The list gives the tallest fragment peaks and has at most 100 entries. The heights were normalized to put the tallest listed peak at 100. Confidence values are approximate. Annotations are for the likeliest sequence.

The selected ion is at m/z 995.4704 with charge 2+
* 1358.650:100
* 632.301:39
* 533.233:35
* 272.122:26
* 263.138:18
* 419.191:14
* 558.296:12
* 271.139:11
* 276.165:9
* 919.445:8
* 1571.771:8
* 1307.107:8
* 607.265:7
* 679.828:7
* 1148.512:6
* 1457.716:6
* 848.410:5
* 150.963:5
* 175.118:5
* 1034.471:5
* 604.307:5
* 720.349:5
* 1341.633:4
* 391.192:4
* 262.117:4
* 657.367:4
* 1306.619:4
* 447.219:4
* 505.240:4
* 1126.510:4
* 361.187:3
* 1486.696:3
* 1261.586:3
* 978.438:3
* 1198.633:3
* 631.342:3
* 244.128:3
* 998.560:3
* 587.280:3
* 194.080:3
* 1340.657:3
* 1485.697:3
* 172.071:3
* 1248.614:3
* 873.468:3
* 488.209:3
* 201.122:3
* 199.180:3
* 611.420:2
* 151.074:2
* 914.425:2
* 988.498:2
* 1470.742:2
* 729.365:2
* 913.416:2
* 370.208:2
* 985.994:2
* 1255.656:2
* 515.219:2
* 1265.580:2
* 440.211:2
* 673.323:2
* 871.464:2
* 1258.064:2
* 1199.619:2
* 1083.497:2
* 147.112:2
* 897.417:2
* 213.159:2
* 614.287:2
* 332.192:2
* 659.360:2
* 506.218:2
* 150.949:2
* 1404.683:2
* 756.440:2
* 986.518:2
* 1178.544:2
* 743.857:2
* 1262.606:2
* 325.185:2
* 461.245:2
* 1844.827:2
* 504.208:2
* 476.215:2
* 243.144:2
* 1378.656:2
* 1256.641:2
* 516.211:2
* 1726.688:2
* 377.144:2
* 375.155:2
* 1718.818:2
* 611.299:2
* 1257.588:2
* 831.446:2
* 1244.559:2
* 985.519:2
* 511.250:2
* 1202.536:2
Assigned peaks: 175.118 [y1], 276.165 [y2], 391.192 [y3], 506.218 [y4], 607.265 [y5], 720.349 [y6], 848.410 [y8], 919.445 [y9], 1034.471 [y10], 1148.512 [y11], 1261.586 [y12], 1358.650 [y13], 679.828 [y13++], 1457.716 [y14], 1571.771 [y15], 1718.818 [y16], 272.122 [b2], 419.191 [b3], 533.233 [b4], 632.301 [b5], 488.209 [y4-H2O], 1244.559 [y12-NH3], 1341.633 [y13-NH3], 515.219 [b4-H2O], 516.211 [b4-NH3], 614.287 [b5-H2O], 244.128 [a2], 505.240 [a4], 604.307 [a5], 262.117 [int FN], 325.185 [int PLN], 361.187 [int FNV], 377.144 [int DFN], 440.211 [int PLND], 476.215 [int DFNV], 511.250 [int PLNDA]
What it could be:
  [+57.0215]-VDFNVPLNDAGAITDDTR (0.35)
  something unlisted (0.65)

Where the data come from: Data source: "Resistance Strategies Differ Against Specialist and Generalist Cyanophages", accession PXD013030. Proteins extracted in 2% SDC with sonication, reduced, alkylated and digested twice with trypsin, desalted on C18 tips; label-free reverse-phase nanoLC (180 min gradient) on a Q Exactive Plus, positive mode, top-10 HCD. The sample: organism: Synechococcus; treatment: cyanophage infection. The proteins were cleaved with trypsin. Fragmentation used: HCD.